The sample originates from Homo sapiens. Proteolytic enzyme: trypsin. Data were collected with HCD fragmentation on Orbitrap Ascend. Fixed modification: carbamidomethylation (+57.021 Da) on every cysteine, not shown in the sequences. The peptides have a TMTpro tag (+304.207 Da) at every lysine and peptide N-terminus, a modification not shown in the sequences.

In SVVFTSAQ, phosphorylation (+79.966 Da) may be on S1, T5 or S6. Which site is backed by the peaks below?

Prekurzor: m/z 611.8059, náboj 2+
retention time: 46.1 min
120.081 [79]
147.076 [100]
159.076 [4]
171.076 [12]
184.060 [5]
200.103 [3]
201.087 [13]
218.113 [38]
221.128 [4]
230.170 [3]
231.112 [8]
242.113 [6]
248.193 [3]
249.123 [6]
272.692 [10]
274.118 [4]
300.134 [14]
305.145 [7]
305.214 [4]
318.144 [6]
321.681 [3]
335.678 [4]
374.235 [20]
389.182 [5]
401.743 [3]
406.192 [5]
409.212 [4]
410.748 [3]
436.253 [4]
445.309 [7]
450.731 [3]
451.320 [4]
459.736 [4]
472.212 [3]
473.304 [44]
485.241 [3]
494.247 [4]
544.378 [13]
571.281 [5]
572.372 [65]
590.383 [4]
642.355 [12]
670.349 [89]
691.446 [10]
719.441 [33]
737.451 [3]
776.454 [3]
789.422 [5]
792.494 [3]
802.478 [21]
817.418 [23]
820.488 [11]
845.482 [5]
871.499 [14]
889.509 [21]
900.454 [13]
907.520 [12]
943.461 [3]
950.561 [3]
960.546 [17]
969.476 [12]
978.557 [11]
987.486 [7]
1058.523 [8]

The modification is located at S1, i.e. S(ph)VVFTSAQ. The ion evidence from y4 at 406.192, b3 at 670.349 and b4 at 817.418 matches a modified S1 and not a modification on T5. There is a fit between y3 at 305.145, b3 at 670.349 and b4 at 817.418 and S1, and none between y3 at 305.145, b3 at 670.349 and b4 at 817.418 and S6.

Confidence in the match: 99%
Fragment annotation:
- 147.076: y1
- 218.113: y2
- 305.145: y3
- 406.192: y4
- 472.212: b1
- 571.281: b2
- 670.349: b3
- 817.418: b4
- 200.103: y2-H2O
- 201.087: y2-NH3
- 473.304: b2-H3PO4
- 572.372: b3-H3PO4
- 719.441: b4-H3PO4
- 820.488: b5-H3PO4
- 900.454: b5-H2O
- 907.520: b6-H3PO4
- 987.486: b6-H2O
- 978.557: b7-H3PO4
- 1058.523: b7-H2O
- 642.355: a3
- 789.422: a4
- 159.076: int. SA
- 221.128: int. FT-CO
- 231.112: int. FT-H2O
- 249.123: int. FT
- 120.081: immonium F
- 305.214: whole tag